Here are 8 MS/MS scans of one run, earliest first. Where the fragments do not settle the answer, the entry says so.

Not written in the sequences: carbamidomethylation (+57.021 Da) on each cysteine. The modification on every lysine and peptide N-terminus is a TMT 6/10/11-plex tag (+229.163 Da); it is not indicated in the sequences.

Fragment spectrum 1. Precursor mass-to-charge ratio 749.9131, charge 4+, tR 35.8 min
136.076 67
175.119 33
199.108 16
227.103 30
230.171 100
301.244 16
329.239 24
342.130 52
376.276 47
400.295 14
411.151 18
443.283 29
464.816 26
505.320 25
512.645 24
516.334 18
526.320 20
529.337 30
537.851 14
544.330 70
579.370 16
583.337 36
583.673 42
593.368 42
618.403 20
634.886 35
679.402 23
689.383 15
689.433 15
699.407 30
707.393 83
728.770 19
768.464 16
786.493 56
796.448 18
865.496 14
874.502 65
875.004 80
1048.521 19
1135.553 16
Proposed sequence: VNTYPEDSLPDEEKSSTIKR as its M+1 isotope, probability 90%
Explained intensity: 68% | Bonds covered: 9 of 19 | Protein match: Mitogen-activated protein kinase kinase kinase kinase 5 (Map4k5, Q8BPM2) | Taxon: Mus musculus
Identified fragments: 230.171 is tag ion; 707.393 is b(4); 875.004 is y(11)++ isotope; 544.330 is b(3); 136.076 is immonium Y; 874.502 is y(11)++; 342.130 is int. PED; 583.673 is y(11)+++ isotope; 583.337 is y(11)+++; 175.119 is y(1); 227.103 is int. PE; 443.283 is b(2); 329.239 is b(1); 512.645 is y(9)+++; 679.402 is a(4); 526.320 is b(3)-H2O; 1048.521 is b(7); 516.334 is a(3); 199.108 is int. PE-CO; 768.464 is y(9)++; 301.244 is a(1); 1135.553 is b(8); 689.383 is b(4)-H2O; 865.496 is y(11)-H2O++

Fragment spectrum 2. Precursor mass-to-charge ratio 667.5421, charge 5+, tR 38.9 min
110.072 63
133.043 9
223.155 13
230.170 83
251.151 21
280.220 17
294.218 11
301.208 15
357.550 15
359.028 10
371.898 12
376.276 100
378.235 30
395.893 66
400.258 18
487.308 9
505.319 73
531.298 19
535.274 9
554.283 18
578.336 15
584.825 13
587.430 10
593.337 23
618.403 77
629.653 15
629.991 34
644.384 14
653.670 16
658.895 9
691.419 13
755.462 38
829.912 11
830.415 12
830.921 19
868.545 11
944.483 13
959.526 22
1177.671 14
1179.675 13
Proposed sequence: KPDRDDW[Oxidation]ESGLNAM[Oxidation]ECALHLEK, probability 70%
Identified fragments: 376.276 is y(1); 230.170 is tag ion; 618.403 is y(3); 505.319 is y(2); 395.893 is b(6)+++; 110.072 is immonium H; 755.462 is y(4); 629.991 is b(12)+++; 378.235 is y(4)++; 593.337 is b(6)++; 251.151 is int. LH; 830.921 is b(10)++; 400.258 is b(3)++; 554.283 is b(10)+++; 653.670 is b(13)+++; 357.550 is b(5)+++; 944.483 is b(12)++; 584.825 is b(6)-NH3++; 223.155 is int. LH-CO; 868.545 is y(5); 294.218 is b(1)++; 587.430 is b(1); 133.043 is immonium C(cam); 487.308 is y(2)-H2O; 535.274 is b(9)+++

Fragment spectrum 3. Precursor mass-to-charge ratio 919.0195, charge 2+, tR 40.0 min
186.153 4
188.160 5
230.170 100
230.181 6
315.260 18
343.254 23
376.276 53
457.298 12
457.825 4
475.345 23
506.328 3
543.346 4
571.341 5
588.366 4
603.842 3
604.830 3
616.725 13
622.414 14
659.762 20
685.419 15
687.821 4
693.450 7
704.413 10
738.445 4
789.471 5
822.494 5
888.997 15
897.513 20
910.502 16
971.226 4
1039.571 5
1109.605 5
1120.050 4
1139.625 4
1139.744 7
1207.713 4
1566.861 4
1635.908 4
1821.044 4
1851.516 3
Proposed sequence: INNRASEEAFVK as its M+1 isotope, probability 80%; or INN[Deamidated]RASEEAFVK, probability 5%
Protein match: Isoform 2 of Clathrin light chain B (Cltb, Q6IRU5-2) | Taxon: Mus musculus
Identified fragments (top candidate): 230.170 is tag ion; 376.276 is y(1); 343.254 is b(1); 475.345 is y(2); 315.260 is a(1); 622.414 is y(3); 457.298 is b(2); 693.450 is y(4); 822.494 is y(5); 1109.605 is y(8); 571.341 is b(3); 543.346 is a(3)

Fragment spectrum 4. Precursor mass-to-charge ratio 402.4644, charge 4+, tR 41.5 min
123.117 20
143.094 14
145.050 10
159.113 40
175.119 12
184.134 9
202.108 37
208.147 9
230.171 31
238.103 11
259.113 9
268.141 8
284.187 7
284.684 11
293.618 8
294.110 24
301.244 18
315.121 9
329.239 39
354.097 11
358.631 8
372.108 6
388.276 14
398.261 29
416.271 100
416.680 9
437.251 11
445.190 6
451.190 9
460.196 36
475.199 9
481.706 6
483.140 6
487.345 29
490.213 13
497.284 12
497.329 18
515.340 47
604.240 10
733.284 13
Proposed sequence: VSVISVEEPPQR and a calcium ion in place of two protons (+37.947 Da), position not fixed by the fragments, probability 90%
Protein match: Electron transfer flavoprotein subunit beta (Etfb, Q9DCW4) | Taxon: Mus musculus
Identified fragments: 416.271 is b(2); 515.340 is b(3); 329.239 is b(1); 230.171 is tag ion; 487.345 is a(3); 398.261 is b(2)-H2O; 301.244 is a(1); 497.329 is b(3)-H2O; 388.276 is a(2); 490.213 is y(8)++; 175.119 is y(1); 497.284 is y(4); 483.140 is int. SVEE[Cation:Ca]

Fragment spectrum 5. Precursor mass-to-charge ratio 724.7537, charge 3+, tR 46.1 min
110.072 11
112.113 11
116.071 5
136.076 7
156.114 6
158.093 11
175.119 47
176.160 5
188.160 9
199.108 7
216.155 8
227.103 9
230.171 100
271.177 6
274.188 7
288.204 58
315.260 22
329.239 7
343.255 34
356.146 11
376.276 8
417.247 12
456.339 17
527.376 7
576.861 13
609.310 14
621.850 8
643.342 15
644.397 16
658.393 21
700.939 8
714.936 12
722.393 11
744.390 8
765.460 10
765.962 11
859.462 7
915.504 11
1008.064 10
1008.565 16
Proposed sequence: ILAGD[Dehydrated]KNYITPEELR, probability 85%
Explained intensity: 73% | Bonds covered: 10 of 14 | Protein match: Alpha-actinin-3 (Actn3, O88990) | Taxon: Mus musculus
Identified fragments: 230.171 is tag ion; 288.204 is y(2); 175.119 is y(1); 343.255 is b(1); 315.260 is a(1); 658.393 is b(8)++; 456.339 is b(2); 643.342 is y(5); 576.861 is b(7)++; 417.247 is y(3); 714.936 is b(9)++; 915.504 is y(14)++; 356.146 is int. PEE; 158.093 is y(1)-NH3; 765.962 is b(10)++ isotope; 765.460 is b(10)++; 227.103 is int. PE; 744.390 is y(6); 199.108 is int. TP; 527.376 is b(3); 136.076 is immonium Y; 271.177 is y(2)-NH3

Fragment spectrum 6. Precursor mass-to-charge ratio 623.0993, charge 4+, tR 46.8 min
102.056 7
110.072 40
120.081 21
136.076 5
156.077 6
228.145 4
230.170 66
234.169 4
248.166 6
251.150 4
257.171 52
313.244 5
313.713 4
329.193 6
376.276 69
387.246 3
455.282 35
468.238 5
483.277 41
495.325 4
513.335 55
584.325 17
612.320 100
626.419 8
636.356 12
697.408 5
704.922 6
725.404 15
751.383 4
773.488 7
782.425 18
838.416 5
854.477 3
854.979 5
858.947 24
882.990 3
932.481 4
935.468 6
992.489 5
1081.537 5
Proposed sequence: D[Dehydrated]GVELGPSDKYDFLHK, probability 85%
Explained intensity: 93% | Bonds covered: 9 of 15 | Protein match: Obscurin (Obscn, A2AAJ9) | Taxon: Mus musculus
Identified fragments: 612.320 is b(4); 376.276 is y(1); 230.170 is tag ion; 513.335 is y(2); 257.171 is y(2)++; 483.277 is b(3); 110.072 is immonium H; 455.282 is a(3); 858.947 is b(12)++; 120.081 is immonium F; 782.425 is b(6); 584.325 is a(4); 725.404 is b(5); 636.356 is int. DKY; 626.419 is y(3); 102.056 is immonium E; 773.488 is y(4); 935.468 is int. PSDKYD; 704.922 is y(7)++; 697.408 is a(5); 136.076 is immonium Y; 854.979 is y(10)++ isotope; 1081.537 is b(9); 495.325 is y(2)-H2O; 313.713 is y(3)++; 751.383 is int. DKYD; 251.150 is int. LH; 932.481 is b(13)++; 854.477 is y(10)++; 882.990 is y(11)++; 387.246 is y(4)++

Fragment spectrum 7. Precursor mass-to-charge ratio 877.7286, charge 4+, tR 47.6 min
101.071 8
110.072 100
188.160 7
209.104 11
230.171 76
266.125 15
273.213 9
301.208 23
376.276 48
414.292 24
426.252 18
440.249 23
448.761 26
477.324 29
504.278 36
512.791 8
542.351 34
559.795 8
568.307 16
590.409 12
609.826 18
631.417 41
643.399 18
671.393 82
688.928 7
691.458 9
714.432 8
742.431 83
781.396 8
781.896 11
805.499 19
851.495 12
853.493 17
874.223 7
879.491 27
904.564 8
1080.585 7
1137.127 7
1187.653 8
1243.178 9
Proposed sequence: ALQEAHQQT[Dehydrated]LDDLQAEEDKVNTLTK, probability 60%; or ALQEAHQQTLD[Dehydrated]DLQAEEDKVNTLTK, probability 15%; or ALQEAHQQTLDD[Dehydrated]LQAEEDKVNTLTK, probability 15%
Identified fragments (top candidate): 110.072 is immonium H; 742.431 is b(5); 671.393 is b(4); 230.171 is tag ion; 376.276 is y(1); 631.417 is y(7)++; 504.278 is b(7)++; 542.351 is b(3); 477.324 is y(2); 879.491 is b(6); 414.292 is b(2); 440.249 is b(6)++; 301.208 is b(1); 805.499 is y(5); 609.826 is b(9)++; 643.399 is a(4); 853.493 is y(11)++; 568.307 is b(8)++; 266.125 is int. HQ; 851.495 is a(6); 590.409 is y(3); 781.896 is b(12)++ isotope; 209.104 is int. AH; 691.458 is y(4); 273.213 is a(1); 781.396 is b(12)++; 904.564 is y(6); 714.432 is a(5); 559.795 is b(8)-NH3++; 101.071 is immonium Q; 688.928 is y(8)++; 1080.585 is y(15)-NH3++; 1137.127 is y(16)-NH3++

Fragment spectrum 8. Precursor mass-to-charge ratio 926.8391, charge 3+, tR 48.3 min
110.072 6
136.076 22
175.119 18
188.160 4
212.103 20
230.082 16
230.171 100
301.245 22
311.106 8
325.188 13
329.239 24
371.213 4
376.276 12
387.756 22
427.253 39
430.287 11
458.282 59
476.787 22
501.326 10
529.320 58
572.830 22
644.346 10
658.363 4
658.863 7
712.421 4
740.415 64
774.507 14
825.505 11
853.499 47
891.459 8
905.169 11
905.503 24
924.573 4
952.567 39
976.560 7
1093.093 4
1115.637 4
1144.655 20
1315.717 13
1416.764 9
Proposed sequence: VEAPNLVYM[Oxidation]VTGNPASDEIKR as its M+1 isotope, probability 99%
Explained intensity: 85% | Bonds covered: 13 of 20 | Protein match: von Willebrand factor (Vwf, Q8CIZ8) | Taxon: Mus musculus
Identified fragments: 230.171 is tag ion; 740.415 is b(5); 458.282 is b(2); 529.320 is b(3); 853.499 is b(6); 952.567 is b(7); 905.503 is precursor-CH4SO+++ isotope; 329.239 is b(1); 301.245 is a(1); 136.076 is immonium Y; 387.756 is y(4)++; 572.830 is y(8)++; 1144.655 is y(8); 212.103 is int. PN; 175.119 is y(1); 774.507 is y(4); 325.188 is int. PNL; 1315.717 is y(10); 905.169 is precursor-CH4SO+++; 430.287 is a(2); 825.505 is a(6); 501.326 is a(3); 1416.764 is y(11); 311.106 is int. YM[Oxidation]; 976.560 is y(6); 658.863 is y(10)++ isotope; 924.573 is a(7); 712.421 is a(5); 658.363 is y(10)++; 1115.637 is b(8)

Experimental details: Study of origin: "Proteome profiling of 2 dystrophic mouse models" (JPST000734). The material is from Mus musculus. Experimental condition: strain: C57BL/6 background; material: tibialis anterior muscle; health: mixed: healthy and Duchenne muscular dystrophy models; time: 80 weeks of age; multiplexed genotypes: wild type, mdx, mdx52 (3 mice each); fraction: IEF fraction 57. Protein cleavage by trypsin. Acquisition details: instrument Q Exactive, fragmentation HCD.